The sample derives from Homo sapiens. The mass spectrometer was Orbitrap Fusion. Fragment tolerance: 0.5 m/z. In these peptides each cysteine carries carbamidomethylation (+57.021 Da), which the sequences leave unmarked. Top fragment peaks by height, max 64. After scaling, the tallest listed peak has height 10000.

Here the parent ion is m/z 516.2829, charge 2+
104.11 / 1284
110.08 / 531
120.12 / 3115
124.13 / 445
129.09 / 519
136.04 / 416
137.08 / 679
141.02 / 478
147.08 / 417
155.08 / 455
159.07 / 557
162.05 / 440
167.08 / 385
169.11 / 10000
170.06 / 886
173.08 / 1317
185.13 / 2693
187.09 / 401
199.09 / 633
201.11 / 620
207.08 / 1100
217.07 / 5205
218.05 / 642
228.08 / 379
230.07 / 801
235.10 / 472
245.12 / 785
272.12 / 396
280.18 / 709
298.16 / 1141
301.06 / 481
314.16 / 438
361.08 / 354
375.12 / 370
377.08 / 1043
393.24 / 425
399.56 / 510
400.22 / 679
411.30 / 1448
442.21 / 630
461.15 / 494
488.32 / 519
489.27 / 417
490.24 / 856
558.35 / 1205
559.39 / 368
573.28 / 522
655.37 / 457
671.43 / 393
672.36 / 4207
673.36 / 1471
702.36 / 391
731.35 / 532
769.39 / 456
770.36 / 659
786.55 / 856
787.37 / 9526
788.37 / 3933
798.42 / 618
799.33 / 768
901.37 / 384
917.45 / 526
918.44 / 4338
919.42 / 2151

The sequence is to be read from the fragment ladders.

The neutral mass of the precursor (m/z 516.2829, 2+) is 1030.551 Da.

y fragments, read from the C-terminus, starting with one water and one proton (19.018):
y 185.13: +166.11 = residues left unassigned
y 298.16: +113.03 = L/I
y 411.30: +113.14 = L/I
y 558.35: +147.05 = F
y 672.36: +114.01 = N
y 787.37: +115.01 = D
y 918.44: +131.07 = M
From the last y ion to the intact peptide (MH+): 113.12 = L/I

What the steps support is LMDNFLL(166.11 Da); they leave the rest open. Each L may be isoleucine.

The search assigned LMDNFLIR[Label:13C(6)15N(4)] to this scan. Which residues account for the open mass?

Gap 166.11 -> R[Label:13C(6)15N(4)] (166.109)
The peptide's calculated mass is 1030.551 Da.

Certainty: almost certain
Fragment ions:
185.13,y1
298.16,y2
411.30,y3
558.35,y4
672.36,y5
787.37,y6
918.44,y7
245.12,b2
167.08,y1-H2O
393.24,y3-H2O
655.37,y5-NH3
769.39,y6-H2O
770.36,y6-NH3
217.07,a2
104.11,imm M
120.12,imm F
559.39,y4 13C
673.36,y5 13C
788.37,y6 13C
919.42,y7 13C